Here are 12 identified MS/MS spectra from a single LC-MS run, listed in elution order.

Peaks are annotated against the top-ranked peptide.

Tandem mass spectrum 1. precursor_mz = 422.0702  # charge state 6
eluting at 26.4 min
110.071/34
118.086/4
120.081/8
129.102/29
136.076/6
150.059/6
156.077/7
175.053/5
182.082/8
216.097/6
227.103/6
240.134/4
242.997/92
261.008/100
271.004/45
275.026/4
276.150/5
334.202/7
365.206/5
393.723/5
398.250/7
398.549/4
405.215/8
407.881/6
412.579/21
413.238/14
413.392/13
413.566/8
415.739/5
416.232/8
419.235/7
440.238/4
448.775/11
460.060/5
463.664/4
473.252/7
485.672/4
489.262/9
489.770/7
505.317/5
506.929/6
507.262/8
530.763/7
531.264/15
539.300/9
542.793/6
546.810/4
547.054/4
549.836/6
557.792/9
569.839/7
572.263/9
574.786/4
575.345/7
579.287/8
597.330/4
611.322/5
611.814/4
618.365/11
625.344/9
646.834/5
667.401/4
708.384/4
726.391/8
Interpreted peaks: 110.071 (Imm-H) | 156.077 (y1) | 216.097 (b2) | 334.202 (y5++) | 398.250 (y6++) | 407.881 (b11+++) | 412.579 (y10+++) | 419.235 (prec-NH3^6) | 440.238 (y3) | 448.775 (y7++) | 505.317 (y8++) | 506.929 (b14+++) | 507.262 (b14+++ iso1) | 539.300 (y4) | 542.793 (b10++) | 569.839 (y9++) | 611.322 (b11++) | 618.365 (y10++) | 646.834 (b12++) | 667.401 (y5)
Peptide candidates: {"SQKIDRLDGAHAPELTKKVQRH": 0.99}
Theoretical neutral mass: 2526.3779 Da; Neutral mass: 2526.378 Da

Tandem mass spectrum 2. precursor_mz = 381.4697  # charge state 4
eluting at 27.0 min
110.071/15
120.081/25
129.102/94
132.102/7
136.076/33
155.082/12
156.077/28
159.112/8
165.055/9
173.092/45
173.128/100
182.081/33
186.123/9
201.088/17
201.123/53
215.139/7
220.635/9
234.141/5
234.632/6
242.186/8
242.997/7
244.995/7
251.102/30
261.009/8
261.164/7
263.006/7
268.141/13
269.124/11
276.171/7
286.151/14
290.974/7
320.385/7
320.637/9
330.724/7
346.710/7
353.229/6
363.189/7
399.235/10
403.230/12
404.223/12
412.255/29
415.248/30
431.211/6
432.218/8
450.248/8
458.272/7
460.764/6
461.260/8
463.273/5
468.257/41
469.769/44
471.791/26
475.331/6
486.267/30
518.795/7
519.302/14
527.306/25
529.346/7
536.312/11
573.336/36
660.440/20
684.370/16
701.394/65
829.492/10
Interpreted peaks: 132.102 (y1) | 136.076 (Imm-Y) | 159.112 (y4+++) | 234.632 (b4-H2O++) | 242.186 (y2-H2O) | 268.141 (b2-H2O) | 269.124 (b2-NH3) | 286.151 (b2) | 330.724 (y6++) | 399.235 (b3) | 412.255 (y7++) | 432.218 (b7++) | 458.272 (a4) | 460.764 (y8-H2O++) | 461.260 (y8-NH3++) | 468.257 (b4-H2O) | 469.769 (y8++) | 486.267 (b4) | 519.302 (y9++) | 660.440 (y6)
Peptide candidates: {"ERLSVDYGKKSKL": 0.99}
Theoretical neutral mass: 1521.8515 Da; Neutral mass: 1521.850 Da

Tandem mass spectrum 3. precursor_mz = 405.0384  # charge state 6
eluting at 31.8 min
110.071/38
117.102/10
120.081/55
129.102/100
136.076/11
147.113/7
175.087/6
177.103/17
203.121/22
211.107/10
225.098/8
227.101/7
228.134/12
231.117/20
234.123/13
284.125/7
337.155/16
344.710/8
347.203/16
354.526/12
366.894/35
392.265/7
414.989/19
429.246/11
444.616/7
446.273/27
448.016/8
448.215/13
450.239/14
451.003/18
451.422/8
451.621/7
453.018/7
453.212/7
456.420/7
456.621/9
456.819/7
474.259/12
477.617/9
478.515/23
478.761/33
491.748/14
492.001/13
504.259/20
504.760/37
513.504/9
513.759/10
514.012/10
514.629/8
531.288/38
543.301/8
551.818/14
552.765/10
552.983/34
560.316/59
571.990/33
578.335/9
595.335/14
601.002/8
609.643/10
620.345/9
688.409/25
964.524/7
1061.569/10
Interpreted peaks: 110.071 (Imm-H) | 120.081 (Imm-F) | 136.076 (Imm-Y) | 211.107 (b2-NH3) | 228.134 (b2) | 344.710 (y6++) | 347.203 (y3) | 429.246 (y4-NH3) | 446.273 (y4) | 543.301 (y10-NH3++) | 551.818 (y10++) | 560.316 (y5) | 609.643 (y16+++) | 620.345 (y11++) | 688.409 (y6)
Peptide candidates: {"LNFSHGTHEYHAETIKNVRTA": 0.90}
Theoretical neutral mass: 2424.1935 Da; Neutral mass: 2424.187 Da

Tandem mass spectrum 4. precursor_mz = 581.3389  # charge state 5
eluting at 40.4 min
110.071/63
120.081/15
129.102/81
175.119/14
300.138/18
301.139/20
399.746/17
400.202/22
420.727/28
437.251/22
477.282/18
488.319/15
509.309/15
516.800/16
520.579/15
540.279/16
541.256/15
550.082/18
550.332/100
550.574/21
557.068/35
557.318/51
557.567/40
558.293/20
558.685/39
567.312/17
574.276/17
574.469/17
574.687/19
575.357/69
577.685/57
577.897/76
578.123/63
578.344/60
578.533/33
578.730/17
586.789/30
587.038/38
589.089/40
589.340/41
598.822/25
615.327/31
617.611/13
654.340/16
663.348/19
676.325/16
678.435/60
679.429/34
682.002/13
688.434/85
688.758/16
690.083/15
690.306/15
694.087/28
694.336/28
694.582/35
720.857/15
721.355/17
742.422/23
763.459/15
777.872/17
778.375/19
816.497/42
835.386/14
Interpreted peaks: 120.081 (Imm-F) | 175.119 (y1) | 420.727 (b7++) | 437.251 (y3) | 550.332 (y4) | 558.685 (y13+++) | 578.344 (b5) | 615.327 (b10++) | 663.348 (b11-H2O++) | 678.435 (y5) | 742.422 (b18+++)
Peptide candidates: {"PRRAPFDLFENRKKKNNIKLYVR": 0.90}
Theoretical neutral mass: 2901.6566 Da; Neutral mass: 2901.658 Da
Likely interfering peptide: KADKDYHFKVDNDENEHQLSLRTV, 5+, precursor 581.09. Ions: 488.319 (y4) | 558.293 (b5) | 688.434 (y6) | 721.355 (b6) | 816.497 (y7)

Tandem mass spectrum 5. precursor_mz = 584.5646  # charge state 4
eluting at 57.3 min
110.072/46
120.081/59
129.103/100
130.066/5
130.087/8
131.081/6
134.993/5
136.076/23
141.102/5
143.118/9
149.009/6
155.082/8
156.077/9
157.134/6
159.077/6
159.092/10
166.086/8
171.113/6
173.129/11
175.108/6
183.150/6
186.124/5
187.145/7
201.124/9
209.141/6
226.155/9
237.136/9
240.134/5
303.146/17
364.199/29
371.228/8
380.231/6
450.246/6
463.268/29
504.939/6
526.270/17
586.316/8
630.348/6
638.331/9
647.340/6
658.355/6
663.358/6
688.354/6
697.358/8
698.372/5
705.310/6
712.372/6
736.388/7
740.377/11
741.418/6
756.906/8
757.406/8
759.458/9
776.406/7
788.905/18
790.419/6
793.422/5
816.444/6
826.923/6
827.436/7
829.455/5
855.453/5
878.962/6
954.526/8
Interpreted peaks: 110.072 (Imm-H) | 120.081 (Imm-F) | 166.086 (y1) | 303.146 (y2) | 364.199 (b3) | 371.228 (b7-H2O++) | 380.231 (b7++) | 463.268 (b4) | 526.270 (y14+++) | 630.348 (b12++) | 638.331 (y11++) | 740.377 (y13++) | 756.906 (y14-CH4SO++) | 757.406 (y14-CH4SO++ iso1) | 759.458 (b7) | 788.905 (y14++) | 816.444 (y7)
Peptide candidates: {"[Acetyl]-ALHVPKAPGFAQM[Oxidation]LKEGAKHF": 0.99}
Theoretical neutral mass: 2334.2307 Da; Neutral mass: 2334.229 Da

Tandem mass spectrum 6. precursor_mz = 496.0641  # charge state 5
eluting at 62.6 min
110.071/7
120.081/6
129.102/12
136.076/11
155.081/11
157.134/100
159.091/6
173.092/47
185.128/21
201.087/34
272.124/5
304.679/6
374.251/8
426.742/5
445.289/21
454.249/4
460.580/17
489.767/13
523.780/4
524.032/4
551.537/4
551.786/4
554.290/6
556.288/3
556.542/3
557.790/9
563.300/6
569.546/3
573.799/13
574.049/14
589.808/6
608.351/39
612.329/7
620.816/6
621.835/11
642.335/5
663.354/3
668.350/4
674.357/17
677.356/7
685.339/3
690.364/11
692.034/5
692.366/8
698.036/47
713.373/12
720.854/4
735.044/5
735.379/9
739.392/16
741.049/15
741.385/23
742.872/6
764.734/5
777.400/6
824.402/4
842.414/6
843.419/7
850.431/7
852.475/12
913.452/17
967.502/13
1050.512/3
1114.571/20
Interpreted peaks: 110.071 (Imm-H) | 120.081 (Imm-F) | 136.076 (Imm-Y) | 157.134 (a2) | 159.091 (Imm-W) | 173.092 (internal AE-CO) | 185.128 (b2) | 201.087 (internal AE) | 272.124 (internal AEA) | 304.679 (y5++) | 374.251 (y3) | 426.742 (y7++) | 445.289 (y4) | 460.580 (y11+++) | 557.790 (y9++) | 608.351 (y5) | 612.329 (y15+++) | 621.835 (y10++) | 674.357 (y16+++) | 690.364 (y11++) | 698.036 (y17+++) | 739.392 (y6) | 741.049 (y18+++) | 741.385 (y18+++ iso1) | 764.734 (y19+++) | 852.475 (y7) | 967.502 (y8) | 1114.571 (y9)
Peptide candidates: {"AIAEAWARLDHKFDLMYAKRA": 0.99}
Theoretical neutral mass: 2475.2845 Da; Neutral mass: 2475.284 Da

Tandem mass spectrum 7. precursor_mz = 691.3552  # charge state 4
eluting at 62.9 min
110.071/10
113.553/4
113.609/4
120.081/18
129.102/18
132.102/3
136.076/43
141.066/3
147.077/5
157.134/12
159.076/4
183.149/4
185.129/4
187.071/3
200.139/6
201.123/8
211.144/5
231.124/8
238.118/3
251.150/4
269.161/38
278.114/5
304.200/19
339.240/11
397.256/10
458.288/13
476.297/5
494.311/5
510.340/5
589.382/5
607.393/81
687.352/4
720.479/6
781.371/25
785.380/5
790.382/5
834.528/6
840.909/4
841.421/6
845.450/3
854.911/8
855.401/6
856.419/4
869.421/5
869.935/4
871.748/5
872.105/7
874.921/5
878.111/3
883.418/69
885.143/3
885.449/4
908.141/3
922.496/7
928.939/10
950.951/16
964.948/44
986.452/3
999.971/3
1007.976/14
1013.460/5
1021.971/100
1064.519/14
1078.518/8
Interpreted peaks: 110.071 (Imm-H) | 120.081 (Imm-F) | 132.102 (y1) | 136.076 (Imm-Y) | 157.134 (internal IA-CO) | 159.076 (a2) | 183.149 (internal IP-CO) | 185.129 (internal IA) | 187.071 (b2) | 211.144 (internal IP) | 251.150 (y2-H2O) | 269.161 (y2) | 278.114 (internal YN) | 304.200 (y5++) | 339.240 (internal PLK) | 397.256 (y3) | 476.297 (internal PLKH) | 510.340 (y4) | 607.393 (y5) | 720.479 (y6) | 781.371 (b14++) | 785.380 (b7) | 834.528 (y7) | 854.911 (b15++) | 856.419 (b8) | 883.418 (b16++) | 964.948 (b17++) | 1013.460 (b18-NH3++) | 1021.971 (b18++) | 1078.518 (b19++)
Peptide candidates: {"ADIAREEASNFRSNFGYNIPLKHL": 0.99}
Theoretical neutral mass: 2761.3936 Da; Neutral mass: 2761.392 Da

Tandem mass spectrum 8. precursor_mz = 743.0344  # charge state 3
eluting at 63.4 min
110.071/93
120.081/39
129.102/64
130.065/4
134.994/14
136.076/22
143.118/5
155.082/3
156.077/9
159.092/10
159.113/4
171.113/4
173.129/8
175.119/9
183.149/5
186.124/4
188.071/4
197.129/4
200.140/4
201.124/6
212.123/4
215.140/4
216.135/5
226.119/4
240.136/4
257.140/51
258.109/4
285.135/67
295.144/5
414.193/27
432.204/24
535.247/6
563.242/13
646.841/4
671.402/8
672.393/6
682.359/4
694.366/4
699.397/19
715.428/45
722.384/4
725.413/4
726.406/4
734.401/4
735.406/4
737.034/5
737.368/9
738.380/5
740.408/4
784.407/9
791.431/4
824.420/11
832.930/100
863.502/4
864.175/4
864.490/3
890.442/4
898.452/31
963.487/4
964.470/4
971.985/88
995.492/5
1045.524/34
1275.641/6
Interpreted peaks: 110.071 (Imm-H) | 120.081 (Imm-F) | 136.076 (Imm-Y) | 155.082 (internal PG) | 175.119 (y1) | 197.129 (internal LT-H2O) | 215.140 (internal LT) | 257.140 (a2) | 285.135 (b2) | 295.144 (internal FF) | 414.193 (b3-H2O) | 432.204 (b3) | 535.247 (a4) | 563.242 (b4) | 646.841 (y11++) | 682.359 (y12++) | 737.034 (prec-H2O+++) | 737.368 (prec-H2O+++ iso1) | 784.407 (y14++) | 824.420 (y15-NH3++) | 832.930 (y15++) | 898.452 (y16++) | 963.487 (y8-H2O) | 964.470 (y8-NH3) | 971.985 (y17++) | 1045.524 (y18++) | 1275.641 (y11-NH3)
Peptide candidates: {"HFFMPGFAPLTSRGSQQYR": 0.90}
Theoretical neutral mass: 2226.0793 Da; Neutral mass: 2226.081 Da

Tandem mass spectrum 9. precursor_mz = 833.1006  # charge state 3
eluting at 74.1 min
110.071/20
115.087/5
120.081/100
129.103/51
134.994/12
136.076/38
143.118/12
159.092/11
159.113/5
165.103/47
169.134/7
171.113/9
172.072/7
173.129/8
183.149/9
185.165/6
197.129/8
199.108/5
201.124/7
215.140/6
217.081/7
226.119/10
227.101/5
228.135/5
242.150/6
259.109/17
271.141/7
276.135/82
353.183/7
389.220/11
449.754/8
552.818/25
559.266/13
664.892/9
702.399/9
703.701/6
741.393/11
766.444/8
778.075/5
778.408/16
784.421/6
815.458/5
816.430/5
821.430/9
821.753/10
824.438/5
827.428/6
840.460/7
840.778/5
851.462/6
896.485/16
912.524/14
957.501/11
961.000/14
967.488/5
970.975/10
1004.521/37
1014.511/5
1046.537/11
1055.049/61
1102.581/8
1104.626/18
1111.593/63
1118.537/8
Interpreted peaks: 120.081 (Imm-F) | 136.076 (Imm-Y) | 143.118 (internal GL-CO) | 171.113 (internal GL) | 197.129 (internal LT-H2O) | 215.140 (internal LT) | 217.081 (internal SE) | 228.135 (internal LN) | 242.150 (internal QL) | 259.109 (b2-NH3) | 276.135 (b2) | 389.220 (b3) | 552.818 (y9++) | 702.399 (y12++) | 703.701 (y18+++) | 741.393 (y19+++) | 766.444 (y13++) | 827.428 (prec-NH3+++) | 896.485 (y15++) | 961.000 (y16++) | 1004.521 (y17++) | 1046.537 (y18-NH3++) | 1055.049 (y18++) | 1102.581 (y19-H2O++) | 1104.626 (y9) | 1111.593 (y19++)
Peptide candidates: {"FQLTSEEMKAIDGLNRNVRYL": 0.90}
Theoretical neutral mass: 2496.2795 Da; Neutral mass: 2496.280 Da

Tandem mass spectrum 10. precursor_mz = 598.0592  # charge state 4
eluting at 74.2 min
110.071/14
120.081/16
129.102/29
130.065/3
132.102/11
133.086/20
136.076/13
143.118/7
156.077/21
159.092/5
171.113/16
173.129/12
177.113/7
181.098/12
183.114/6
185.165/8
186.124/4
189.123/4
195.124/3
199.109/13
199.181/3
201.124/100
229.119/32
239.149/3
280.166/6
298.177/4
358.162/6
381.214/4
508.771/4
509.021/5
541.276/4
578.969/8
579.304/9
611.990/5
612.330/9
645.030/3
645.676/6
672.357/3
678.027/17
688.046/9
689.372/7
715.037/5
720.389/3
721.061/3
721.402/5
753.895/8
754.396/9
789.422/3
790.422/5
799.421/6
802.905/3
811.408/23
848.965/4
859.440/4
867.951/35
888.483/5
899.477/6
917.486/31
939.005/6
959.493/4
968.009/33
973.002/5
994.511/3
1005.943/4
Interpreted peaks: 110.071 (Imm-H) | 120.081 (Imm-F) | 136.076 (Imm-Y) | 156.077 (y1) | 171.113 (internal PT-CO) | 181.098 (internal PT-H2O) | 199.109 (internal PT) | 201.124 (a2) | 229.119 (b2) | 280.166 (internal PTV-H2O) | 298.177 (internal PTV) | 358.162 (b3) | 508.771 (y17++++) | 509.021 (y17++++ iso1) | 541.276 (y13+++) | 578.969 (y14+++) | 579.304 (y14+++ iso1) | 611.990 (y15+++) | 645.676 (y16+++) | 678.027 (y17+++) | 689.372 (y11++) | 753.895 (y12++) | 754.396 (y12++ iso1) | 811.408 (y13++) | 859.440 (y14-NH3++) | 867.951 (y14++) | 917.486 (y15++) | 959.493 (y16-NH3++) | 968.009 (y16++)
Peptide candidates: {"DLEPTVIDEVRTGTYRQLFH": 0.90}
Theoretical neutral mass: 2388.2074 Da; Neutral mass: 2388.208 Da

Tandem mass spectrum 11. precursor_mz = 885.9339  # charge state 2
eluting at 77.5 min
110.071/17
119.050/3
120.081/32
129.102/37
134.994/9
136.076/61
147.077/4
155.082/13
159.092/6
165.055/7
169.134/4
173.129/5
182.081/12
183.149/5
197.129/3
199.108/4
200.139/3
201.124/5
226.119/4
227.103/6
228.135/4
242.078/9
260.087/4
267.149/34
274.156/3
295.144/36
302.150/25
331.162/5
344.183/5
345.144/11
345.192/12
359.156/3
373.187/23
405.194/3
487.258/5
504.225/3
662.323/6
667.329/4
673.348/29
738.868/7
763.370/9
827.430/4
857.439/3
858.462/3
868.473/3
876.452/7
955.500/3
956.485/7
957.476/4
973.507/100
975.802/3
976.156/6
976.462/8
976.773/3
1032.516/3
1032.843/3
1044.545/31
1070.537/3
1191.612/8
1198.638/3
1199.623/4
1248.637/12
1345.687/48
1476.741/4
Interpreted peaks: 120.081 (Imm-F) | 147.077 (y1) | 155.082 (internal PG) | 267.149 (a2) | 295.144 (b2) | 302.150 (internal PGF) | 345.144 (y3-NH3) | 373.187 (internal PGFA) | 487.258 (y9++) | 662.323 (y6) | 673.348 (y13++) | 738.868 (y14++) | 763.370 (y7) | 876.452 (y8) | 955.500 (y9-H2O) | 956.485 (y9-NH3) | 973.507 (y9) | 1044.545 (y10) | 1191.612 (y11) | 1248.637 (y12) | 1345.687 (y13) | 1476.741 (y14)
Peptide candidates: {"FFMPGFAPLTSRGSQQ": 0.99}
Theoretical neutral mass: 1769.8559 Da; Neutral mass: 1769.853 Da

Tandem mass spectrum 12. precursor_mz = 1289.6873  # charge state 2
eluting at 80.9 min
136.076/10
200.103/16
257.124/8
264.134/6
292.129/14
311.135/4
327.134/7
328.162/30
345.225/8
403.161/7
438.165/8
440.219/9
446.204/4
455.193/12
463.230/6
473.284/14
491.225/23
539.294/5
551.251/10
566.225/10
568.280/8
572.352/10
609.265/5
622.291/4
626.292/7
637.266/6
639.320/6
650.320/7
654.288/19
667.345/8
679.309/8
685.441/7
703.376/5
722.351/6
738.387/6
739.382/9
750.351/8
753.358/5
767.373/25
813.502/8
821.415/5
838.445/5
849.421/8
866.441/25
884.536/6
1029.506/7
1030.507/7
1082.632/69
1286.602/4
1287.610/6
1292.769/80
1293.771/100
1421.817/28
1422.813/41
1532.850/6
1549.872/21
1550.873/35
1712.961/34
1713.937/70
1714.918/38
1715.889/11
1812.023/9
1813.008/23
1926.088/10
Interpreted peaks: 136.076 (Imm-Y) | 200.103 (b2) | 257.124 (internal QQ) | 264.134 (internal QY-CO) | 292.129 (internal QY) | 311.135 (b3-NH3) | 327.134 (internal YY) | 328.162 (b3) | 345.225 (y3) | 440.219 (internal YYL) | 455.193 (internal QYY) | 463.230 (a4) | 473.284 (y4) | 491.225 (b4) | 568.280 (internal QYYL) | 572.352 (y5) | 626.292 (a5) | 637.266 (b5-NH3) | 654.288 (b5) | 685.441 (y6) | 739.382 (a6) | 750.351 (b6-NH3) | 767.373 (b6) | 813.502 (y7) | 838.445 (a7) | 849.421 (b7-NH3) | 866.441 (b7) | 884.536 (y8) | 1029.506 (b8) | 1030.507 (b8 iso1) | 1082.632 (y10) | 1286.602 (b10) | 1287.610 (b10 iso1) | 1292.769 (y12) | 1293.771 (y12 iso1) | 1421.817 (y13) | 1422.813 (y13 iso1) | 1532.850 (y14-NH3) | 1549.872 (y14) | 1550.873 (y14 iso1)
Peptide candidates: {"AQQYYLVYQEPIPTAQLVQRVA": 0.99}
Theoretical neutral mass: 2577.3591 Da; Neutral mass: 2577.360 Da

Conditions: The study's record names Escherichia coli and Homo sapiens. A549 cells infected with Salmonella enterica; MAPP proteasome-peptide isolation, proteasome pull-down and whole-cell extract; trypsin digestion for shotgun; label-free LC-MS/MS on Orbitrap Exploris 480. Sample details: strain: A549; material: cells. The workflow contained no protease digestion step. Mass spectrometer Orbitrap Exploris 480, fragmentation HCD.